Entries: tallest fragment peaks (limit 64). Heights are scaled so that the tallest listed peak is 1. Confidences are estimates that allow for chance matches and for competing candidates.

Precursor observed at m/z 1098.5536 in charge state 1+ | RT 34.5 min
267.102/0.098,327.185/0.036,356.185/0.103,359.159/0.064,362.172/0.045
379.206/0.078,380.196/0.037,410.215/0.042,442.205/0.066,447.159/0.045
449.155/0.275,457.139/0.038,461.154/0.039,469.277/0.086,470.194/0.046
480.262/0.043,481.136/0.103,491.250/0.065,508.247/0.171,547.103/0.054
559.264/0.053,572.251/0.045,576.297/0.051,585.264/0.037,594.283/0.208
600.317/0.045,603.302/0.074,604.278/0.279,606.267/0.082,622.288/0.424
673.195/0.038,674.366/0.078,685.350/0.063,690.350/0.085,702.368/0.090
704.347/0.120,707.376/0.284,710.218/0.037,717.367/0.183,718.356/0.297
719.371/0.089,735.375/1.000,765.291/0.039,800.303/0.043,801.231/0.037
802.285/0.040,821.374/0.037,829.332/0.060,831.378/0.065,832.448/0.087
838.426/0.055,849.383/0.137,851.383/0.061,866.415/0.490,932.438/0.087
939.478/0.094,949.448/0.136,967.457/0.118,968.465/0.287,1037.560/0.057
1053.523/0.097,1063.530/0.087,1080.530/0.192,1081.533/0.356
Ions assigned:
ion	m/z
y6+	719.371
y7+	832.448
b2+	267.102
b3+	380.196
b4+	508.247
b5+	622.288
b6+	735.375
b7+	866.415
b8+	967.457
b5-H2O+	604.278
b6-H2O+	717.367
b6-NH3+	718.356
b7-NH3+	849.383
b8-H2O+	949.448
a6+	707.376
a7+	838.426
prec-H2O+	1080.530
prec-NH3+	1081.533
internal-IQN	356.185
internal-HIQ	379.206
internal-IQNI	469.277
Top hit: EHIQNIMTL
Confidence in the match: 99%
Lower-ranked matches: none close
Chemical formula: C47H79N13O15S
Calculated mass: 1097.5539 Da
Intensity explained: 60%
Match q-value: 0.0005
Protein match: Protein Hook homolog 1 (HOOK1, Q9UJC3)
Protein's organism: Homo sapiens
Observed mass: 1097.546 Da

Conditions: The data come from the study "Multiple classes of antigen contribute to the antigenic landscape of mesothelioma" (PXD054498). Origin (species): Homo sapiens. The sample: material: pleural effusion cells; clinical group: epithelioid malignant pleural mesothelioma; extract: HLA class I peptides (W6/32 immunoprecipitation). Enzyme: none (no digestion step). Source instrument: Bruker Daltonics timsTOF series.